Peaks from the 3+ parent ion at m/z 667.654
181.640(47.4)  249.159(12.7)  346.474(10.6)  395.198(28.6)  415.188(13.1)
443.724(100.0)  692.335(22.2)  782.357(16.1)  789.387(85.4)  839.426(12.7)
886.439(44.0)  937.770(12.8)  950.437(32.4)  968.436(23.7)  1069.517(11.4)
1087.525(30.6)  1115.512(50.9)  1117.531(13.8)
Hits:
- YLRGDEFSFPPGFEPSR (probable)
PTMs: none
Elemental formula: C93H129N23O27
Monoisotopic mass: 1999.9428 Da
Explained intensity: 76%
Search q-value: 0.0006
Source protein: Coupling of ubiquitin conjugation to ER degradation protein 1 (CUE1, P38428)
Ions assigned: 443.724 y8²⁺ | 789.387 y7 | 1115.512 b9 | 886.439 y8 | 950.437 b8-H2O | 1087.525 a9 | 395.198 y7²⁺ | 968.436 b8 | 692.335 y6 | 249.159 a2

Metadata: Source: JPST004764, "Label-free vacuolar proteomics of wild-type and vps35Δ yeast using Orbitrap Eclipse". Species of origin: Saccharomyces cerevisiae. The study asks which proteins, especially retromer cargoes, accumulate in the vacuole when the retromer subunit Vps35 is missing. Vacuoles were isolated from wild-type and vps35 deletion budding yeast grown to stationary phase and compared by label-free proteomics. Sample details: strain: BY4741; material: isolated vacuoles; genotype: vps35 deletion; time: stationary phase. For digestion, trypsin was used. For these measurements the instrument was Orbitrap Eclipse and fragmentation was done by HCD.